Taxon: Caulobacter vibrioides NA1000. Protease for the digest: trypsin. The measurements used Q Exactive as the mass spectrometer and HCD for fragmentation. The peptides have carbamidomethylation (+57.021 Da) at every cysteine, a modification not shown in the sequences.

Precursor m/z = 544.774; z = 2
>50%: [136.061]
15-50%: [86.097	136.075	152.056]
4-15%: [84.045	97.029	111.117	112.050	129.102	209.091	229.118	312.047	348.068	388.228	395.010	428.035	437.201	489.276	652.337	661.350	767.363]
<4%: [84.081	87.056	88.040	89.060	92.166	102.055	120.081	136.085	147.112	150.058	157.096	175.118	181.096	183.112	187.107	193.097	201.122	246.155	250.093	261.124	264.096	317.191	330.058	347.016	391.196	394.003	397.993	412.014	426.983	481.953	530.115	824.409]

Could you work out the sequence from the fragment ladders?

The precursor at m/z 544.774 with charge 2+ has a neutral mass of 1087.533 Da.

y ions: C-terminus first, starting mass water plus a proton (19.018):
y1 175.118: +156.100 = R
y2 246.155: +71.037 = A
y3 317.191: +71.036 = A
y4 388.228: +71.037 = A
y5 489.276: +101.048 = T
y6 652.337: +163.061 = Y
y7 767.363: +115.026 = D
The whole peptide (MH+) lies 321.18 above the last y ion, matching an unread stretch

Start at 1.007 (a proton) and follow the b series from the N-terminus:
b2 209.091: +208.084 = perhaps A + H (order unknown)
b4 437.201: +228.110 = perhaps D + L/I, or E + V, or M + P (order unknown)

Given the precursor mass, the b ion at 209.091 and the y ion at 767.363 break bonds that are 113.09 apart: L/I

The steps fix [gap 208.084]LDYTAAAR, where a mass stands for residues that they leave open. L = Leu or Ile.

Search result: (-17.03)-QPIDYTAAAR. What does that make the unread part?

(-17.03)-QP accounts for the 208.084 gap (calc. 208.085).
The whole peptide comes to 1087.530 Da, against 1087.533 measured.

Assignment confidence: 99%
Ions assigned:
84.045 a1
86.097 Imm-L/I
88.040 Imm-D
136.075 Imm-Y
175.118 y1
181.096 a2
209.091 b2
246.155 y2
317.191 y3
388.228 y4
437.201 b4
489.276 y5
652.337 y6
767.363 y7